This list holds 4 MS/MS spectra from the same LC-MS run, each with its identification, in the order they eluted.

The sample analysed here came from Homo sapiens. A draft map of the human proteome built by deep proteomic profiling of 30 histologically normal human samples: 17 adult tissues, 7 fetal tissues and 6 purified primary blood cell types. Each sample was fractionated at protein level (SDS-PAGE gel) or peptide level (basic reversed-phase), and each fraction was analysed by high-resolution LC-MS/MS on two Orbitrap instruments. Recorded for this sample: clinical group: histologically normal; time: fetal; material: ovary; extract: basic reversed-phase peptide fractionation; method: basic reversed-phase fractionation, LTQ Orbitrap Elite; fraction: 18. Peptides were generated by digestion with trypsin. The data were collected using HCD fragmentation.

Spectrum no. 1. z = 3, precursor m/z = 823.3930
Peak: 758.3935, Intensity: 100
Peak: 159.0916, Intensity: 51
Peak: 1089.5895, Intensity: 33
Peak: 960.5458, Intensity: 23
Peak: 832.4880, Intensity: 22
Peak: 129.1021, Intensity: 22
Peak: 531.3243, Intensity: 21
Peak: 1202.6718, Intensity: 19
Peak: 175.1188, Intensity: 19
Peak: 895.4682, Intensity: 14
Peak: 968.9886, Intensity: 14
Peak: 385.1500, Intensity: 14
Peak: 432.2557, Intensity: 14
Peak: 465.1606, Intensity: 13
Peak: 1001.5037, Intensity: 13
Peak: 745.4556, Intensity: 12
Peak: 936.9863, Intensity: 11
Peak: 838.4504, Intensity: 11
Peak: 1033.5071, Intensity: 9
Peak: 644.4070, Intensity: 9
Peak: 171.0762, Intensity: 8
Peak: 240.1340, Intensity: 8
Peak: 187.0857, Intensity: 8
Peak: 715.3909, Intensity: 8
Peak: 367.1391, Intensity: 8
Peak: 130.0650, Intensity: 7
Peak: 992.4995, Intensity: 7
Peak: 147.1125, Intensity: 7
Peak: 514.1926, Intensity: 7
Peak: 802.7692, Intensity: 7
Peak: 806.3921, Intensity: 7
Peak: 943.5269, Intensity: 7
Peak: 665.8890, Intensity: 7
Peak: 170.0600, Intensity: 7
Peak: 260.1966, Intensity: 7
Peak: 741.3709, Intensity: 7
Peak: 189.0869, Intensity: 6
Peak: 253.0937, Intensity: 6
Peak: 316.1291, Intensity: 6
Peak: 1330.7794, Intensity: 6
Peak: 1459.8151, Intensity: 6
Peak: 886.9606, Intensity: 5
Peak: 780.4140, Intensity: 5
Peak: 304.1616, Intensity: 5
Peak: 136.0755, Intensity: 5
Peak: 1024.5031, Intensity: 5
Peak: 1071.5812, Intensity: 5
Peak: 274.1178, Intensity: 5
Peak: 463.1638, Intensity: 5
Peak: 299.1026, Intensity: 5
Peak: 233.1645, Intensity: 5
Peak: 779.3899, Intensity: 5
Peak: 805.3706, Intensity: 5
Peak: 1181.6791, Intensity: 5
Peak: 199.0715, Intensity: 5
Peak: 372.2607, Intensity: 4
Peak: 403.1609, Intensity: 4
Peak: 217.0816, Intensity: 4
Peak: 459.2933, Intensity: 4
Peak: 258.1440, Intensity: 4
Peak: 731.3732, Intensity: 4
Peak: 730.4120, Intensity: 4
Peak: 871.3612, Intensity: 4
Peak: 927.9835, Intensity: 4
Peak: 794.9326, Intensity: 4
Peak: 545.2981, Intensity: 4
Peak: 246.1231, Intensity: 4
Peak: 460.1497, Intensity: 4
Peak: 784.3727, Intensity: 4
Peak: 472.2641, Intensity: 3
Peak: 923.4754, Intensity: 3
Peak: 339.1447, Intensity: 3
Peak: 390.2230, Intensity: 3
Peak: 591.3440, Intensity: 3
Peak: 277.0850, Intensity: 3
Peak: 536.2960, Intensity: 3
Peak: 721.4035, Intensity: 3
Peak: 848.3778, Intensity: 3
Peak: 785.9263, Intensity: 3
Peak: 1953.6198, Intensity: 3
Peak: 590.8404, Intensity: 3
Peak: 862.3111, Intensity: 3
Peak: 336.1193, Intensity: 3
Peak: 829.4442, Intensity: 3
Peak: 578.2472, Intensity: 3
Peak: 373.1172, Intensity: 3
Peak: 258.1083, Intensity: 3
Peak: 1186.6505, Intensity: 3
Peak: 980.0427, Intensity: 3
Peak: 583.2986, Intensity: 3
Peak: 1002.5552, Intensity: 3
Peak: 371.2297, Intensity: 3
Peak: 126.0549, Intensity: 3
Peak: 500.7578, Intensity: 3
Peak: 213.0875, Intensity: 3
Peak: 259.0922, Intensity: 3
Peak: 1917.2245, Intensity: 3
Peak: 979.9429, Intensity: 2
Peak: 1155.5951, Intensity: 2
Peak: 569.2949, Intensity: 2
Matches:
- ESWEM[Oxidation]NSEEKLEQSTIVKER | 99%
Protein: Peptidyl-prolyl cis-trans isomerase FKBP4 (FKBP4, Q02790)
Residues the ladder does not order: E1-S2
Ion assignments:
175.12 y1
304.16 y2
432.26 y3
531.32 y4
644.41 y5
745.46 y6
832.49 y7
960.55 y8
1089.59 y9
545.30 y9++
1202.67 y10
1330.78 y11
665.89 y11++
1459.82 y12
730.41 y12++
794.93 y13++
838.45 y14++
895.47 y15++
968.99 y16++
1033.51 y17++
217.08 b2
403.16 b3
943.53 y8-NH3
472.26 y8-NH3++
1071.58 y9-H2O
536.30 y9-H2O++
721.40 y12-H2O++
785.93 y13-H2O++
829.44 y14-H2O++
886.96 y15-NH3++
936.99 y16-CH4SO++
1001.50 y17-CH4SO++
1024.50 y17-H2O++
199.07 b2-H2O
385.15 b3-H2O
514.19 b4-H2O
862.31 b7-H2O
189.09 a2
240.13 int EK-H2O
246.12 int SW-CO
258.11 int EQ
258.14 int EK
259.09 int EE
274.12 int SW
277.09 int EM[Oxidation]
316.13 int WE
371.23 int EKL
463.16 int WEM[Oxidation]
159.09 W immonium

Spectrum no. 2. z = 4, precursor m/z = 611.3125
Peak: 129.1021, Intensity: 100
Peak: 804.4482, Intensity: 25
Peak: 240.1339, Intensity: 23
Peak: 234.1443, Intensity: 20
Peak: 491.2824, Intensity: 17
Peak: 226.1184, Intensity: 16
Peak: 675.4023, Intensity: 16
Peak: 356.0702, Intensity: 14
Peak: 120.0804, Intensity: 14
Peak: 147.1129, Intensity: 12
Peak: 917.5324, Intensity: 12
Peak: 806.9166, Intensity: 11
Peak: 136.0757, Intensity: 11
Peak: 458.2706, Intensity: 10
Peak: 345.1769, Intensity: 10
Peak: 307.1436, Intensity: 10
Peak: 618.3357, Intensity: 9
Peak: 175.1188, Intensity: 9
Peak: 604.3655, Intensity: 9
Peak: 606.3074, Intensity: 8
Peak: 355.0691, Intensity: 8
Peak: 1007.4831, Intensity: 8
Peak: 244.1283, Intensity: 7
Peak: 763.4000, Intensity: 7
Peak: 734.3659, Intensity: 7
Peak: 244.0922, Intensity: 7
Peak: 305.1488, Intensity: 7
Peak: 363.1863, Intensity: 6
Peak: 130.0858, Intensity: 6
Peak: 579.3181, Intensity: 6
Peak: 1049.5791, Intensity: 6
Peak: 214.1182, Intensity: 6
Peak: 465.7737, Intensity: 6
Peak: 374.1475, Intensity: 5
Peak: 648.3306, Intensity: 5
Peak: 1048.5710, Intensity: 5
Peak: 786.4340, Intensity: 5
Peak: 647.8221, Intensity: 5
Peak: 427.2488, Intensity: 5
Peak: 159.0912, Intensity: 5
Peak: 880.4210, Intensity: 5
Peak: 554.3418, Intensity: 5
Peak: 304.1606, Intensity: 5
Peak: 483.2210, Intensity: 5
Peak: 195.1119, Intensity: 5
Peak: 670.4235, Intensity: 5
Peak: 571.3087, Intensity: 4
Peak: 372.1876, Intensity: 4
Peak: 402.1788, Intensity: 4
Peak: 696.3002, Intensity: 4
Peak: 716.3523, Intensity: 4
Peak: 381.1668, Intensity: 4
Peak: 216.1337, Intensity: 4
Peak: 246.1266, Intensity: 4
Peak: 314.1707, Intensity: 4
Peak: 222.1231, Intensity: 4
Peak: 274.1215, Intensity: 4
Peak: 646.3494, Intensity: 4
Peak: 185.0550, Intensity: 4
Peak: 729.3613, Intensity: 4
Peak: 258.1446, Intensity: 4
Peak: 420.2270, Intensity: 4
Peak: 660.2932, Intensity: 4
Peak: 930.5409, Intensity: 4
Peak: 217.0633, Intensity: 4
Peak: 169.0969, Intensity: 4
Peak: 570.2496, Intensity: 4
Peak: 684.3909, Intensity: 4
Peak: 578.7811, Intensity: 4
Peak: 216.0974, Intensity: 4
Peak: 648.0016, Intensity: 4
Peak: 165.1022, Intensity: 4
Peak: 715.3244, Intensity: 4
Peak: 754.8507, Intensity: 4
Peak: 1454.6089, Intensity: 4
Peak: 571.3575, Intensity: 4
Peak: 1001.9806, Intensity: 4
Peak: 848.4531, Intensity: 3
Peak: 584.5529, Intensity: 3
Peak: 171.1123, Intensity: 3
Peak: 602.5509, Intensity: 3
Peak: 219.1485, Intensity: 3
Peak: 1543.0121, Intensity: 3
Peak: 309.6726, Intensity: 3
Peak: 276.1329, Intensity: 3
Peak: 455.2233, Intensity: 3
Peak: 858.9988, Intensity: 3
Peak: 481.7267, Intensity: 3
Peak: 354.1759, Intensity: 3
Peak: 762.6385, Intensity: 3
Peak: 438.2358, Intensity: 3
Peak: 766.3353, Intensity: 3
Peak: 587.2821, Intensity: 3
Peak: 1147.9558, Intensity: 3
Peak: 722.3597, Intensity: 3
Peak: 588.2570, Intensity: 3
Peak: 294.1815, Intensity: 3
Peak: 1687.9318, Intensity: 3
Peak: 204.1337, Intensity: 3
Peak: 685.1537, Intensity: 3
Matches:
- EKNESNKSSFDKMIEAIKESK | 99%
Protein: FACT complex subunit SPT16 (SUPT16H, Q9Y5B9)
Residues the ladder does not order: E1-K2, N6-K7, S9-F10, D11-K12
Ion assignments:
147.11 y1
234.14 y2
363.19 y3
491.28 y4
604.37 y5
675.40 y6
804.45 y7
917.53 y8
1048.57 y9
646.35 y11++
763.40 y13++
806.92 y14++
648.00 y17+++
258.14 b2
372.19 b3
588.26 b5
129.10 y1-H2O
130.09 y1-NH3
216.13 y2-H2O
345.18 y3-H2O
786.43 y7-H2O
240.13 b2-H2O
354.18 b3-H2O
483.22 b4-H2O
570.25 b5-H2O
314.17 int IEA
120.08 F immonium
648.33 y17+++ isotope
1049.58 y9 isotope

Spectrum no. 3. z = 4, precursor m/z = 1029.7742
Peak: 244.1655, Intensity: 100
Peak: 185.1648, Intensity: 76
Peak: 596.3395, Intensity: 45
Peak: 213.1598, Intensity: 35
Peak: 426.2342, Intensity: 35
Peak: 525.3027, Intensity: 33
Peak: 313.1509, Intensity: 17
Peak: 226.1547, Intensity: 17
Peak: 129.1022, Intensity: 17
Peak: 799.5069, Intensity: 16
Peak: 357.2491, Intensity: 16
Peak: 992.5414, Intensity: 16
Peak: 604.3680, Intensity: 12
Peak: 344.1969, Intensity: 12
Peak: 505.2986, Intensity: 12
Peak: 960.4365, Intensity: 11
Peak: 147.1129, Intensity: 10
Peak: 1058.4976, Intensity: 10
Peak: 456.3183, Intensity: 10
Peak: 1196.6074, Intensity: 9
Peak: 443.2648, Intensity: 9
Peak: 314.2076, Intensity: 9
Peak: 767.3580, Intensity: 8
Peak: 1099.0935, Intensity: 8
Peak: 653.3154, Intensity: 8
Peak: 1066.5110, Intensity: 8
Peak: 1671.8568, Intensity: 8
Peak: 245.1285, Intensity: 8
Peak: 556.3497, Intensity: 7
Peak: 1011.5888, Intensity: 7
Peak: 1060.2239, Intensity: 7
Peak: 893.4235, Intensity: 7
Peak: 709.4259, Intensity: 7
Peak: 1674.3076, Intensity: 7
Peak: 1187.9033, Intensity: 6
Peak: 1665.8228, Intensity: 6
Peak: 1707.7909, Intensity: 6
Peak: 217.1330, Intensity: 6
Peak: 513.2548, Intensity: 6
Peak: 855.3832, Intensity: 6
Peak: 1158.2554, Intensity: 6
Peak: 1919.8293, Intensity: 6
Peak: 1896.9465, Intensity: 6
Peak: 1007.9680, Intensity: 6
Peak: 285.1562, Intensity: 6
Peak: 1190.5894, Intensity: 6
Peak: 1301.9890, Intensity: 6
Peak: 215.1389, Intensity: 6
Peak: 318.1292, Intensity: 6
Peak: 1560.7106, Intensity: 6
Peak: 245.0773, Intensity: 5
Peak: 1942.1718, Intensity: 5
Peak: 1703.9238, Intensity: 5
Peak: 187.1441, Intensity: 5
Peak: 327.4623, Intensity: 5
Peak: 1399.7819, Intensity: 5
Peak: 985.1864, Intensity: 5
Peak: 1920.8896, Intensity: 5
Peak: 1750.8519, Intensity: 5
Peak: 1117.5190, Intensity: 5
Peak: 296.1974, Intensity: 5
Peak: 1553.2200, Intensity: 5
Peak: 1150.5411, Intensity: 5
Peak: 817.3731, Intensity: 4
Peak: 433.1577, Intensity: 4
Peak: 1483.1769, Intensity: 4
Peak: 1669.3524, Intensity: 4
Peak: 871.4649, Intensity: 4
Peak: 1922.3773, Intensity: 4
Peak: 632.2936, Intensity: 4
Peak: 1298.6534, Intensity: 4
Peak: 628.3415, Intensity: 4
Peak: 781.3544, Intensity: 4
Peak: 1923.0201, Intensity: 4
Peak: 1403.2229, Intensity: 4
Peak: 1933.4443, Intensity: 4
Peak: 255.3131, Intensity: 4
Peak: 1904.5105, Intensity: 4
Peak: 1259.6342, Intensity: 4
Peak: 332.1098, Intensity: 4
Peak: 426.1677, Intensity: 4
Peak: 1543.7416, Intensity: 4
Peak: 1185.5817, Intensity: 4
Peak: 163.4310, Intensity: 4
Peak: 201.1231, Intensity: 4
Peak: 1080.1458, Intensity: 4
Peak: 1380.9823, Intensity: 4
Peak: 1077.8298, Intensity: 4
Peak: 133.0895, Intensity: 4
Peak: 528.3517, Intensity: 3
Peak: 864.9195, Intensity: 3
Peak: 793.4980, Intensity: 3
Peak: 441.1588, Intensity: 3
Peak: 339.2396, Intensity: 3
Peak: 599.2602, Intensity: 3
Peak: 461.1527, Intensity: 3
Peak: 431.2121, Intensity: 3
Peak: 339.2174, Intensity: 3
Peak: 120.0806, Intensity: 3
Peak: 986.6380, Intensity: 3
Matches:
- VLTSEDEYNLLSDRHFPDPLASSEKENTQPFVVLPK with an M+1 precursor | 85%
- other | 15%
Protein: Protein Niban 1 (NIBAN1, Q9BZQ8)
Residues the ladder does not order: V1-L2, S4-Y8, N9-D18, P19-Q29, P30-V32
Ion assignments:
147.11 y1
244.17 y2
357.25 y3
456.32 y4
799.51 y7
992.54 y18++
1060.22 y28+++
213.16 b2
314.21 b3
129.10 y1-H2O
226.15 y2-H2O
339.24 y3-H2O
1011.59 y9-NH3
296.20 b3-H2O
185.16 a2
318.13 int TSE
332.11 int SED
344.20 int PFV
431.21 int LTSE
433.16 int TSED
443.26 int PFVV
461.15 int SEDE
556.35 int PFVVL
120.08 F immonium

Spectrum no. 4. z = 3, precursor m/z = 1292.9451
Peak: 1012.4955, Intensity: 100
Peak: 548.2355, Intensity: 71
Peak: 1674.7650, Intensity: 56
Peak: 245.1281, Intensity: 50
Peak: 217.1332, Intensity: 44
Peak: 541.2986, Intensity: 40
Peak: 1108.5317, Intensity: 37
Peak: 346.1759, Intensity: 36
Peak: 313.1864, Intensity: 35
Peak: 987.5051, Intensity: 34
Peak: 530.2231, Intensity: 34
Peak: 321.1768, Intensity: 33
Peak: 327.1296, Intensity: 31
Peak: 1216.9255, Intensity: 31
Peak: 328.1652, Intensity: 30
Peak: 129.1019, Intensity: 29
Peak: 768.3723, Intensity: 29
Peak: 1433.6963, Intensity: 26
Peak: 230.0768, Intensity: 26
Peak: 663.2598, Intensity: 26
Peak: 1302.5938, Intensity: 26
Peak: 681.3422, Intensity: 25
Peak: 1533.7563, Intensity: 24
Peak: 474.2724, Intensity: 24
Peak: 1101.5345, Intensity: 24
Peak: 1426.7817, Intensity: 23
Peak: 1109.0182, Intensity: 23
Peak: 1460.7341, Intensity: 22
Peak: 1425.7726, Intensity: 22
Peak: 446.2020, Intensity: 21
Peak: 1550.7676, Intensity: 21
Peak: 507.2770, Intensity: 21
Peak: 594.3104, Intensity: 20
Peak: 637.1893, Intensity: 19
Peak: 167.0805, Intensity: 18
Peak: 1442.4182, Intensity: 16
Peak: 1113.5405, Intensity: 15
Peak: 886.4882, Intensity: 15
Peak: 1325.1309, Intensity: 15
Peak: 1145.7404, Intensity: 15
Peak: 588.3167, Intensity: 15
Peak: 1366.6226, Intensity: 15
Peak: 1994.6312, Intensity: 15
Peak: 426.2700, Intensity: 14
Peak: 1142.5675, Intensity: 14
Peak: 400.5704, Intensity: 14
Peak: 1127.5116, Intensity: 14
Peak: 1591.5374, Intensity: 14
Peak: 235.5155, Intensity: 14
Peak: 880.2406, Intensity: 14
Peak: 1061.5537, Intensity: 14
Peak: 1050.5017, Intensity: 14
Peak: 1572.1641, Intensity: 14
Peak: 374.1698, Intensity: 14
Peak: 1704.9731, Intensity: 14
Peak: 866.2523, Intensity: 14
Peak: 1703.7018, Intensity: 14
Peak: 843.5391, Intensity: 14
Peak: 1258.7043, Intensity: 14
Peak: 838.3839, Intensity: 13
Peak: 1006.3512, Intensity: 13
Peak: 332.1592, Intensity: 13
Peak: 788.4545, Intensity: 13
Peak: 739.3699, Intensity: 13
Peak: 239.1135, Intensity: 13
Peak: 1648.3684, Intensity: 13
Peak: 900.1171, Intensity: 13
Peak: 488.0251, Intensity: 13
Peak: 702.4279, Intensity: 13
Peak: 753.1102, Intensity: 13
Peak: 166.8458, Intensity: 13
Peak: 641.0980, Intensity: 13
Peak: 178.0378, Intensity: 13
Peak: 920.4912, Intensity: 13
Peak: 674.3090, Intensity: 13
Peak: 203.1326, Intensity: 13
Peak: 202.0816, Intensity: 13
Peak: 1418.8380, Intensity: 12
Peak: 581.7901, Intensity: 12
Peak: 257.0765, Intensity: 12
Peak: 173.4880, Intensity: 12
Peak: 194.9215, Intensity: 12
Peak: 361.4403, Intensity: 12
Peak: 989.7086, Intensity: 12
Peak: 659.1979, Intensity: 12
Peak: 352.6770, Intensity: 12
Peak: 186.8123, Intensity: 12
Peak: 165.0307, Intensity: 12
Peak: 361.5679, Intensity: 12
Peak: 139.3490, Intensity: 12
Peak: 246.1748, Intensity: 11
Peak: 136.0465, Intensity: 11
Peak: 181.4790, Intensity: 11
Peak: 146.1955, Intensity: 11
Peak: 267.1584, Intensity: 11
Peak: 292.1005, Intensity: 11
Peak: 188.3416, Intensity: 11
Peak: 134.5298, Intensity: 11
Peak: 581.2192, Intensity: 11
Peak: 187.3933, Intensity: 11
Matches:
- NDPFTSDPFTKNPSLPSKLDPFESSDPFSSSSVSSK with an M+1 precursor | 90%
Protein: Epidermal growth factor receptor substrate 15-like 1 (EPS15L1, Q9UBC2)
Residues the ladder does not order: N1-D2, F4-D20, P21-S25, P27-F28, S32-V33, S34-K36
Ion assignments:
321.18 y3
507.28 y5
594.31 y6
681.34 y7
768.37 y8
1012.50 y10
1127.51 y11
1674.77 y16
230.08 b2
327.13 b3
1101.53 b20++
129.10 y1-H2O
1050.50 y20-H2O++
202.08 a2
313.19 int PSK
328.17 int PFT-H2O
332.16 int PFS
346.18 int PFT
374.17 int PFE
426.27 int LPSK
474.27 int PFTK
541.30 int PSKLD
548.24 int PFTSD
588.32 int PFTKN
663.26 int PFESSD